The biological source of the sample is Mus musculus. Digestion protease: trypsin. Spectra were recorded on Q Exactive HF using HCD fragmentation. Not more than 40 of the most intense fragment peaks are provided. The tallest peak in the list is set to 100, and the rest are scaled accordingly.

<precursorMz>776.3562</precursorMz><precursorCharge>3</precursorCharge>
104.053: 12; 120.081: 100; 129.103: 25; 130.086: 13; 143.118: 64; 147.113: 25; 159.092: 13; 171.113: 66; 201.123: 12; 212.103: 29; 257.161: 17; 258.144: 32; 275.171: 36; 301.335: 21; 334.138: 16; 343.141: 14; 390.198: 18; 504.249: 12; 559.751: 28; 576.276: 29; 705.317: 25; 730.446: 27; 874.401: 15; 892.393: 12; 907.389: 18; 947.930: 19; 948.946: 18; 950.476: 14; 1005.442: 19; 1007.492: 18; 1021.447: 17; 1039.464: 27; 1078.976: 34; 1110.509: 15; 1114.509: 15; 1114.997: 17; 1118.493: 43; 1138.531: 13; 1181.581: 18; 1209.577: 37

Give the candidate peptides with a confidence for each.
VAFDFAAREMAPNMAEWDQK (confidence 0.99)

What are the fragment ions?
y1+ +K	147.113
y2+ +Q	275.171
y3+ +D	390.198
y4+ +W	576.276
y5+ +E	705.317
y7+ +MA	907.389
y8+ +N	1021.447
y9+ +P	1118.493
y9++	559.751
y15++	874.401
y16++ +F	947.930
y17++ +D	1005.442
y18++ +F	1078.976
y19++ +A	1114.509
b2+ +VA	171.113
b9+	1007.492
b9++	504.249
b10+ +M	1138.531
b11+ +A	1209.577
y1-H2O+	129.103
y1-NH3+	130.086
y2-H2O+	257.161
y2-NH3+	258.144
a2+	143.118
a11+	1181.581
internal PN	212.103
internal AFD	334.138
internal PNM	343.141
Imm-M	104.053
Imm-F	120.081
Imm-W	159.092

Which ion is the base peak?
At m/z 120.081 the ion is Imm-F, which denotes the immonium ion of phenylalanine.